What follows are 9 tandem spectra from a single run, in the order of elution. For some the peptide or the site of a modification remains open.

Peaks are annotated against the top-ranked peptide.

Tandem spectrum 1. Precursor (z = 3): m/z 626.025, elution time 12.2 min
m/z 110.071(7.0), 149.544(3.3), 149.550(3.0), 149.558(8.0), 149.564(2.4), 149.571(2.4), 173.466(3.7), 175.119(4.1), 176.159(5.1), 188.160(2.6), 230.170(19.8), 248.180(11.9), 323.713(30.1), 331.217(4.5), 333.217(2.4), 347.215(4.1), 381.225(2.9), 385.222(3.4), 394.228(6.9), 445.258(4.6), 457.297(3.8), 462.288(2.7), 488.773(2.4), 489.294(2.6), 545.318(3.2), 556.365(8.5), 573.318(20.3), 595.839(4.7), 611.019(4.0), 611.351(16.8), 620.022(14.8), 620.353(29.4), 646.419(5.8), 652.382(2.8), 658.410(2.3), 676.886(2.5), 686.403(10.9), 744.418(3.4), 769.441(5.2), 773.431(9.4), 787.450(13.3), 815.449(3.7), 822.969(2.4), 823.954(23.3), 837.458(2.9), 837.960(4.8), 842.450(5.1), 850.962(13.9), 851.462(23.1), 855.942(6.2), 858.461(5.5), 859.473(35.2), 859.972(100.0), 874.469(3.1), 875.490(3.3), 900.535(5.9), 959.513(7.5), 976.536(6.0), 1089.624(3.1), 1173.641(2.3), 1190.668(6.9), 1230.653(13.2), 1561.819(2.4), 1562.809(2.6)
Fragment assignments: nothing assigned
Peptide: unidentified

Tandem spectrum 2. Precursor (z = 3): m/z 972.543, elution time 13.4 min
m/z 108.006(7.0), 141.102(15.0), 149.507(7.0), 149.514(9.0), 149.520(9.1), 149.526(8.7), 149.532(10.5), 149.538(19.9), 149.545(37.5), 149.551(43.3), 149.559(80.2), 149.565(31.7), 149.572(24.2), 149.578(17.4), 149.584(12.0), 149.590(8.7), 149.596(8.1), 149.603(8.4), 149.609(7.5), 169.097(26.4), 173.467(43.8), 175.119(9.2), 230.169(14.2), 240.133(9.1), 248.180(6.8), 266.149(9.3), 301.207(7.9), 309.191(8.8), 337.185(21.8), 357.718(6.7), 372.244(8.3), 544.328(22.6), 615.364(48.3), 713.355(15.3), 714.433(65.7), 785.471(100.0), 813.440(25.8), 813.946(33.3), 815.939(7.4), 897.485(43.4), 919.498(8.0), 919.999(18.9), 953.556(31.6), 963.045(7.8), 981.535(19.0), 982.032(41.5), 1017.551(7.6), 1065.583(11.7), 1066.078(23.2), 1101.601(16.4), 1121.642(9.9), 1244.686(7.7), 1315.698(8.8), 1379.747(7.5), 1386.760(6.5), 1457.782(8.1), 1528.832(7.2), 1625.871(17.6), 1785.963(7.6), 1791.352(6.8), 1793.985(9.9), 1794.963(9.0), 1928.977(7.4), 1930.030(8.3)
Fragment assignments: 175.119 [y1], 713.355 [y6], 1244.686 [y9], 1315.698 [y10], 1386.760 [y11], 1457.782 [y12], 1528.832 [y13], 1625.871 [y14], 813.440 [y14++], 1793.985 [y16], 897.485 [y16++], 981.535 [y18++], 1065.583 [y20++], 301.207 [b1], 372.244 [b2], 544.328 [b4], 615.364 [b5], 714.433 [b6], 785.471 [b7], 953.556 [b9], 1121.642 [b11], 141.102 [int AP-CO], 169.097 [int AP], 240.133 [int APA], 266.149 [int PAP], 337.185 [int APAP], 230.169 [whole tag], 813.946 [y14++ M+1], 982.032 [y18++ M+1], 1066.078 [y20++ M+1]
Peptide: (+229.16)-AATAAVAPAPAPAPAAAASSK(+229.16)PTQPDR picked at isotope +1 - 0.99
Modified residues: a TMT 6/10/11-plex tag on the N-terminus and a TMT 6/10/11-plex tag on K21; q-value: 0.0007

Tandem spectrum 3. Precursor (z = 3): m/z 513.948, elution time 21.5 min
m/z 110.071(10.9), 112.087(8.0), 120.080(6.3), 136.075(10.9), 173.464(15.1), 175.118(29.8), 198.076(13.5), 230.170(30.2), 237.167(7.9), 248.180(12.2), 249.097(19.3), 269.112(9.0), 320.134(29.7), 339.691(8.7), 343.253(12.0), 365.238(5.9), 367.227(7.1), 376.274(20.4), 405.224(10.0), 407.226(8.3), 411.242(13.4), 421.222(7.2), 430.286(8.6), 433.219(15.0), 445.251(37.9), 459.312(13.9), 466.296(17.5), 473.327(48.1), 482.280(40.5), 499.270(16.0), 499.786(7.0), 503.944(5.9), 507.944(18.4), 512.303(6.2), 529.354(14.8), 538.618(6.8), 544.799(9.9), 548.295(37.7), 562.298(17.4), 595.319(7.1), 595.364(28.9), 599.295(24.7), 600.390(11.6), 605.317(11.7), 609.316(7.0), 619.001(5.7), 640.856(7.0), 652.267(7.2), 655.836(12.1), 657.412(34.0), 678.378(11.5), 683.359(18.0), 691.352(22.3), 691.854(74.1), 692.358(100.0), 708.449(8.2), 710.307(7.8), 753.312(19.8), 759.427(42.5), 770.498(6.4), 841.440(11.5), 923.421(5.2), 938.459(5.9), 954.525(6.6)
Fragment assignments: 175.118 [y1], 445.251 [y4], 599.295 [y12++], 343.253 [b1], 430.286 [b2], 529.354 [b3], 600.390 [b4], 657.412 [b5], 770.498 [b6], 652.267 [y6-NH3], 753.312 [y7-NH3], 923.421 [y9-NH3], 507.944 [precursor-H2O+++], 112.087 [immonium R-NH3], 230.170 [whole tag]
Peptide: (+229.16)-ISVAGITSDNVGR, carrying a sodium ion in place of a proton (+21.982 Da) at an undetermined site - 0.90

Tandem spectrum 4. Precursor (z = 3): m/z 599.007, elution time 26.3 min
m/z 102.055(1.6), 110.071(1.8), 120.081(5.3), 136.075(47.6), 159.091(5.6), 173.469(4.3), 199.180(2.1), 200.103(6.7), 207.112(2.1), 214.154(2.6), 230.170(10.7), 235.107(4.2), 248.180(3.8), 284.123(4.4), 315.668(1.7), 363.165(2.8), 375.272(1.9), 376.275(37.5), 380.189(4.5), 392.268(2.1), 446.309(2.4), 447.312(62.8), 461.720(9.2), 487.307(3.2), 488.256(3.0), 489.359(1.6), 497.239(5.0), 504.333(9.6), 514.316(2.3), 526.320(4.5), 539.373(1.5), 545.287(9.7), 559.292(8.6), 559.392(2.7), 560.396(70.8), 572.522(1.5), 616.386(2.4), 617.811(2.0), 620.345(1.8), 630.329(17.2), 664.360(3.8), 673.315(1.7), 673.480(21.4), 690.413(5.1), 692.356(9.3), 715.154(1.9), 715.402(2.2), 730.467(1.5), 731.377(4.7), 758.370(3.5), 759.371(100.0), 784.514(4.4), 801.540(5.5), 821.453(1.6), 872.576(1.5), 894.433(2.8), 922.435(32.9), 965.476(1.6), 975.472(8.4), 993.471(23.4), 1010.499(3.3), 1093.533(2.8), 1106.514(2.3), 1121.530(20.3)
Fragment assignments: 376.275 [y1], 447.312 [y2], 560.396 [y3], 673.480 [y4], 801.540 [y5], 872.576 [y6], 488.256 [b2], 559.292 [b3], 630.329 [b4], 759.371 [b5], 922.435 [b6], 993.471 [b7], 1121.530 [b8], 784.514 [y5-NH3], 731.377 [a5], 894.433 [a6], 965.476 [a7], 1093.533 [a8], 200.103 [int AQ], 207.112 [int YA-CO], 235.107 [int YA], 363.165 [int YAQ], 102.055 [immonium E], 136.075 [immonium Y], 230.170 [whole tag]
Peptide: (+229.16)-EEAAEYAQILAK(+229.16) picked at isotope +1 - 0.99
Modified residues: a TMT 6/10/11-plex tag on the N-terminus and a TMT 6/10/11-plex tag on K12; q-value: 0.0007

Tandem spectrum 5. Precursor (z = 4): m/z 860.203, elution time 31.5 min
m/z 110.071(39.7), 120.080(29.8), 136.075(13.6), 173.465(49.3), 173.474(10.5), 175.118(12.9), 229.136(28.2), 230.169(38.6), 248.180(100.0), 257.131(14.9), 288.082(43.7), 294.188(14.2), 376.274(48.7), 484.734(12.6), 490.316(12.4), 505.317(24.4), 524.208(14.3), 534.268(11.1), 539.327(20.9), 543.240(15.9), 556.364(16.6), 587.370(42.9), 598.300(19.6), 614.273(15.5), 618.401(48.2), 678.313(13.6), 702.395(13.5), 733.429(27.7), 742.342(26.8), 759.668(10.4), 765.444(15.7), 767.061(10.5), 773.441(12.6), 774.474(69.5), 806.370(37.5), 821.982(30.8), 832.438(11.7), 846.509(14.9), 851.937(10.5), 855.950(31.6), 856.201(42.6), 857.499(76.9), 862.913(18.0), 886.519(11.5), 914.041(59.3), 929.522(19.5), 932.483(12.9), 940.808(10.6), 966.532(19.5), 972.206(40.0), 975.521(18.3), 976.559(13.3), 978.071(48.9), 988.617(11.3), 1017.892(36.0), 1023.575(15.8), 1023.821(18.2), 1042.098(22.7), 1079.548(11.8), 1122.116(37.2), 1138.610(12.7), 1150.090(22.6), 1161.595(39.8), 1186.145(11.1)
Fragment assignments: 376.274 [y1], 505.317 [y2], 618.401 [y3], 733.429 [y4], 846.509 [y5], 765.444 [y11++], 821.982 [y12++], 857.499 [y13++], 914.041 [y14++], 978.071 [y15++], 1042.098 [y16++], 1122.116 [y17++], 1186.145 [y18++], 484.734 [b6++], 534.268 [b7++], 598.300 [b8++], 678.313 [b9++], 742.342 [b10++], 806.370 [b11++], 862.913 [b12++], 940.808 [b22+++], 855.950 [precursor-NH3++++], 110.071 [immonium H], 230.169 [whole tag], 856.201 [precursor-NH3++++ M+1]
Peptide: (+229.16)-DDVH(+57.02)QSVQC(+57.02)QQLALALRDEVLDLEK(+229.16) - 0.50; alternatively (+229.16)-D(+57.02)DVHQSVQC(+57.02)QQLALALRDEVLDLEK(+229.16) - 0.10; alternatively (+229.16)-DD(+57.02)VHQSVQC(+57.02)QQLALALRDEVLDLEK(+229.16) - 0.10; alternatively something unlisted - 0.30
The peaks do not settle the modification site.

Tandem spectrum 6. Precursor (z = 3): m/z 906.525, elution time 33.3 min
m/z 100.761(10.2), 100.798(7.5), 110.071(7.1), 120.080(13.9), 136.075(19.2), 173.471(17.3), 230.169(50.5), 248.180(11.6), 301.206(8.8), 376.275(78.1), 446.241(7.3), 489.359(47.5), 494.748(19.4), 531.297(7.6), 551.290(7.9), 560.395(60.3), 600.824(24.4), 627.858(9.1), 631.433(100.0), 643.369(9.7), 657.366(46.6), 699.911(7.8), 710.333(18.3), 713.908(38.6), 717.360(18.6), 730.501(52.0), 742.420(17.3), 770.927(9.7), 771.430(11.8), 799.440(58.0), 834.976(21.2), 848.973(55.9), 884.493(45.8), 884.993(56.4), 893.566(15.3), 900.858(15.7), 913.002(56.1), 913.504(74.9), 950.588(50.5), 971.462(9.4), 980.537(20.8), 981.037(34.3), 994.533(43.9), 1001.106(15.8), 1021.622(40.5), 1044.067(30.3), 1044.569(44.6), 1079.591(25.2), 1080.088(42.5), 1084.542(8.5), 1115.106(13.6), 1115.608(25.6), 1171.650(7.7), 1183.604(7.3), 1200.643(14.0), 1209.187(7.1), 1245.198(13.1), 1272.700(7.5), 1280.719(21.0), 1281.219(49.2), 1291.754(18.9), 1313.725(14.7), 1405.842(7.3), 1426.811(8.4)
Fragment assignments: 376.275 [y1], 489.359 [y2], 560.395 [y3], 631.433 [y4], 730.501 [y5], 893.566 [y6], 950.588 [y7], 1021.622 [y8], 1291.754 [y12], 1001.106 [y18++], 1209.187 [y22++], 301.206 [b1], 531.297 [b3], 717.360 [b5], 494.748 [b7++], 551.290 [b8++], 1200.643 [b9], 600.824 [b9++], 1313.725 [b10], 657.366 [b10++], 1426.811 [b11], 713.908 [b11++], 742.420 [b12++], 770.927 [b13++], 799.440 [b14++], 848.973 [b15++], 884.493 [b16++], 913.002 [b17++], 994.533 [b18++], 1044.067 [b19++], 1079.591 [b20++], 1115.106 [b21++], 1171.650 [b22++], 971.462 [b7-NH3], 1084.542 [b8-NH3], 1183.604 [b9-NH3], 136.075 [immonium Y], 230.169 [whole tag], 771.430 [b13++ M+1], 884.993 [b16++ M+1], 913.504 [b17++ M+1], 1044.569 [b19++ M+1], 1080.088 [b20++ M+1], 1115.608 [b21++ M+1]
Peptide: (+229.16)-ATEADRDLVIIGGGVAGYVAAIK(+229.16) - 0.99
Modified residues: a TMT 6/10/11-plex tag on the N-terminus and a TMT 6/10/11-plex tag on K23; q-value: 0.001

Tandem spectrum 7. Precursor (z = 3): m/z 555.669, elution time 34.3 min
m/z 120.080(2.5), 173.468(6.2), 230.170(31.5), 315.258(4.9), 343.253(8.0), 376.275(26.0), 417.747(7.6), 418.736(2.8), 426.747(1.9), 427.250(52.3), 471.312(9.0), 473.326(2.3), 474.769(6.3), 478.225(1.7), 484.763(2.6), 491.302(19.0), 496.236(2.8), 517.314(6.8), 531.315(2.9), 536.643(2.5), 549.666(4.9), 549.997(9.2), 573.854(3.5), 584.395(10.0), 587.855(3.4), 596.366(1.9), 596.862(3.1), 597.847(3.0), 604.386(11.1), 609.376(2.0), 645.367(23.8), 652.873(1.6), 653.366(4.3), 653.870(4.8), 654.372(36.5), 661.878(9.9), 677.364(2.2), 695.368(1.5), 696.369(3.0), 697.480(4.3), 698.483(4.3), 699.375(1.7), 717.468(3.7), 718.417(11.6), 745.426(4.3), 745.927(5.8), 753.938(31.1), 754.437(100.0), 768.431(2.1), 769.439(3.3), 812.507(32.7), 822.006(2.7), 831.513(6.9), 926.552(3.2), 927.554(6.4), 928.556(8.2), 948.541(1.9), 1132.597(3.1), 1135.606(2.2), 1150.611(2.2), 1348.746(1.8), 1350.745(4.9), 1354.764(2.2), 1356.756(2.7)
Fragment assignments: 376.275 [y1], 491.302 [y2], 604.386 [y3], 717.468 [y4], 831.513 [y5], 484.763 [y6++], 597.847 [y8++], 661.878 [y9++], 343.253 [b1], 471.312 [b2], 584.395 [b3], 697.480 [b4], 652.873 [y9-H2O++], 653.366 [y9-NH3++], 315.258 [a1], 549.666 [precursor-H2O+++], 549.997 [precursor-NH3+++], 478.225 [int LID(+21.98)N], 230.170 [whole tag], 653.870 [y9-NH3++ M+1]
Peptide: (+229.16)-IQLIDNLLDK(+229.16) and a sodium ion in place of a proton (+21.982 Da), position not fixed by the fragments - 0.90

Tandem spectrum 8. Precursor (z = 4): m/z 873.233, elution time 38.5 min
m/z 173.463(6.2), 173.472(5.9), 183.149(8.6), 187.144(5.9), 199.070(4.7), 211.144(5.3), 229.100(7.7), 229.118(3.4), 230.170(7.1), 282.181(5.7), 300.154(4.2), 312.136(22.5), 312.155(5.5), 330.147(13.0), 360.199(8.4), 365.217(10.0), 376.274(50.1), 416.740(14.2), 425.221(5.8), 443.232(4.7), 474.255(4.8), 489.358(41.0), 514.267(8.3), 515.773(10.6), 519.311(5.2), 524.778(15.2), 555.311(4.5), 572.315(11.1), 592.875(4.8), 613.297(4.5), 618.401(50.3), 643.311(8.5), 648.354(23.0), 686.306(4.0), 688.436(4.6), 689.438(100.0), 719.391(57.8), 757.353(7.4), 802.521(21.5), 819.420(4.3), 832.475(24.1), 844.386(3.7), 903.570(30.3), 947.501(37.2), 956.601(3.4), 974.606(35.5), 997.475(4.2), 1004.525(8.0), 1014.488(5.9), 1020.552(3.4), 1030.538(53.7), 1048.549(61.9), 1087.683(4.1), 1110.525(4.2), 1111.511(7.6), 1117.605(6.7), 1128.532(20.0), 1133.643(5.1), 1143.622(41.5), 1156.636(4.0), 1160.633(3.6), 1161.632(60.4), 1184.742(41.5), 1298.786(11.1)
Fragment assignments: 376.274 [y1], 489.358 [y2], 618.401 [y3], 689.438 [y4], 802.521 [y5], 903.570 [y6], 974.606 [y7], 1087.683 [y8], 1184.742 [y9], 592.875 [y9++], 1298.786 [y10], 519.311 [b3], 648.354 [b4], 719.391 [b5], 832.475 [b6], 947.501 [b7], 1048.549 [b8], 1161.632 [b9], 956.601 [y7-H2O], 1030.538 [b8-H2O], 1143.622 [b9-H2O], 1020.552 [a8], 1133.643 [a9], 183.149 [int IP-CO], 211.144 [int IP], 229.118 [int LD], 282.181 [int PIA], 300.154 [int ALD], 230.170 [whole tag]
Peptide: (+229.16)-AFAEALDTIPM(+15.99)TLAENSGLNPIATLAEIK(+229.16) picked at isotope +1 - 0.95
Modified residues: a TMT 6/10/11-plex tag on the N-terminus, oxidation on M11 and a TMT 6/10/11-plex tag on K29; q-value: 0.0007

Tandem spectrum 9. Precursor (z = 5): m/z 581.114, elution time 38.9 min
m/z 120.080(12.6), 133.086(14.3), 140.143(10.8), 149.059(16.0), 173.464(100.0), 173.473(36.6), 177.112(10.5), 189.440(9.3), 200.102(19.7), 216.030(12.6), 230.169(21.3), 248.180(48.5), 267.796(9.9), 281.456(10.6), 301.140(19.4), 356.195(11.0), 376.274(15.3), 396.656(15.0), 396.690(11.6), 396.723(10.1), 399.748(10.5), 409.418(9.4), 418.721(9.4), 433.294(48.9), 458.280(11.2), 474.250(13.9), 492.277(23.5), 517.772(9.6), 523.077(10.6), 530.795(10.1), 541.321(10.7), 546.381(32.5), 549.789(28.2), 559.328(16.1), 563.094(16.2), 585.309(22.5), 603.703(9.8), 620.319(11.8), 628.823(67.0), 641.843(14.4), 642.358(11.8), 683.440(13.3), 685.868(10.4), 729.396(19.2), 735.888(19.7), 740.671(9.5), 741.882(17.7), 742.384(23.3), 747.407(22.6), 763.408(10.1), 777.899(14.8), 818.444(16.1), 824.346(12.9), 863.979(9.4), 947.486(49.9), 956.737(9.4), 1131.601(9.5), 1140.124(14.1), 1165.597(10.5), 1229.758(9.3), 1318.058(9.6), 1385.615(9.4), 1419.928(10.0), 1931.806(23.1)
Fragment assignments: 376.274 [y1], 433.294 [y2], 546.381 [y3], 683.440 [y4], 492.277 [y7++], 549.789 [y8++], 585.309 [y9++], 628.823 [y10++], 735.888 [y12++], 458.280 [b2], 559.328 [b3], 747.407 [b5], 818.444 [b6], 947.486 [b7], 1131.601 [b9], 541.321 [b3-H2O], 642.358 [b4-H2O], 729.396 [b5-H2O], 230.169 [whole tag]
Peptide: (+229.16)-DITTSAEIAQVATISAN(+0.98)GDQHIGK(+229.16) picked at isotope +2 - 0.90
Modified residues: a TMT 6/10/11-plex tag on the N-terminus, deamidation on N17 and a TMT 6/10/11-plex tag on K24

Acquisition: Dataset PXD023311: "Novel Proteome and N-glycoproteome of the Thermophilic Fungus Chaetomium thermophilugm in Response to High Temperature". The sample was obtained from Thermochaetoides thermophila. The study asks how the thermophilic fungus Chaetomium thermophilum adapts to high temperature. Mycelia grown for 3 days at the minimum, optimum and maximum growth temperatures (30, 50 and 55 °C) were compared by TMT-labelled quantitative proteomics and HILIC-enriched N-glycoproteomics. Sample conditions: strain: CGMCC 3.17990; material: mycelium; medium: CCM medium; time: 3 days growth; temperature: 30, 50 and 55 °C mixed in one TMT set; fraction: 13. Digested with trypsin. The mass spectrometer used was Q Exactive Plus, with HCD as the fragmentation method.